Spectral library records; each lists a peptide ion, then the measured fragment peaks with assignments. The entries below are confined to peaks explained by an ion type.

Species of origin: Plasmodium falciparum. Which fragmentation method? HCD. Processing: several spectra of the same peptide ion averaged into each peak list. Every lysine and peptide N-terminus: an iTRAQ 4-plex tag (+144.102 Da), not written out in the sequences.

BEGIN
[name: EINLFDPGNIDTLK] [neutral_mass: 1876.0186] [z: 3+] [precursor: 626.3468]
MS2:
* 127.087: 0.05 (int(PG-CO))
* 145.108: 0.14 (whole tag)
* 155.082: 0.11 (int(PG))
* 185.093: 0.03 (int(DP-CO))
* 187.145: 0.03 (int(TL-CO))
* 197.129: 0.02 (int(TL-H2O))
* 200.140: 0.09 (int(IN-CO))
* 201.124: 0.04 (int(ID-CO))
* 213.088: 0.04 (int(DP))
* 215.140: 0.04 (int(TL))
* 217.083: 0.03 (int(DT))
* 228.135: 0.06 (int(IN))
* 229.119: 0.03 (int(ID))
* 246.157: 0.06 (a1)
* 263.103: 0.06 (int(FD))
* 269.125: 0.29 (int(PGN))
* 270.109: 0.05 (int(DPG))
* 274.152: 0.19 (b1)
* 291.216: 1.00 (y1)
* 359.242: 0.03 (a2)
* 382.210: 0.08 (int(PGNI))
* 384.153: 0.04 (int(DPGN))
* 387.237: 0.13 (b2)
* 404.300: 0.39 (y2)
* 473.286: 0.04 (a3)
* 497.238: 0.05 (int(PGNID))
* 501.281: 0.54 (b3)
* 505.349: 0.37 (y3)
* 586.371: 0.14 (a4)
* 602.366: 0.09 (y4-H2O)
* 614.366: 0.42 (b4)
* 620.376: 0.41 (y4)
* 733.459: 0.10 (y5)
* 761.435: 0.09 (b5)
* 847.504: 0.04 (y6)
* 859.437: 0.03 (b6-NH3)
* 876.462: 0.32 (b6)
* 887.501: 0.03 (y7-NH3)
* 904.527: 0.05 (y7)
* 1001.580: 0.04 (y8)
END
How sure: firm, 99%

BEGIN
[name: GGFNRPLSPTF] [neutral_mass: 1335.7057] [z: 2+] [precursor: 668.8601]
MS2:
* 145.107: 0.33 (whole tag)
* 157.096: 0.20 (int(SP-CO))
* 166.085: 0.36 (y1)
* 171.113: 0.49 (int(PT-CO))
* 183.148: 0.24 (int(PL-CO))
* 185.091: 0.22 (int(SP))
* 199.108: 0.74 (int(PT))
* 202.129: 0.17 (b1)
* 211.143: 0.21 (int(PL))
* 259.151: 0.20 (b2)
* 267.134: 0.68 (y2)
* 298.174: 0.24 (int(PLS))
* 338.687: 0.38 (b5 2+)
* 364.186: 0.78 (y3)
* 378.226: 0.36 (a3)
* 378.697: 0.21 (b6-NH3 2+)
* 406.220: 0.47 (b3)
* 443.755: 0.31 (b7 2+)
* 451.217: 0.16 (y4)
* 454.276: 0.18 (int(RPLS))
* 475.239: 0.15 (int(GFNR))
* 478.262: 0.25 (b8-H2O 2+)
* 487.271: 0.80 (b8 2+)
* 520.262: 0.44 (b4)
* 526.792: 0.29 (b9-H2O 2+)
* 527.287: 0.19 (b9-NH3 2+)
* 535.793: 0.19 (b9 2+)
* 564.308: 0.25 (y5)
* 577.810: 0.17 (b10-NH3 2+)
* 586.321: 0.66 (b10 2+)
* 659.338: 1.00 (b5-NH3)
* 659.852: 0.41 (p-H2O 2+)
* 676.365: 0.36 (b5)
* 858.504: 0.43 (a7)
* 869.469: 0.19 (b7-NH3)
* 886.492: 0.25 (b7)
* 931.491: 0.18 (y8)
* 945.541: 0.41 (a8)
* 955.521: 0.48 (b8-H2O)
* 973.536: 0.37 (b8)
* 974.524: 0.20 (b8 13C)
* 1135.584: 0.25 (y10)
END
How sure: firm, 99%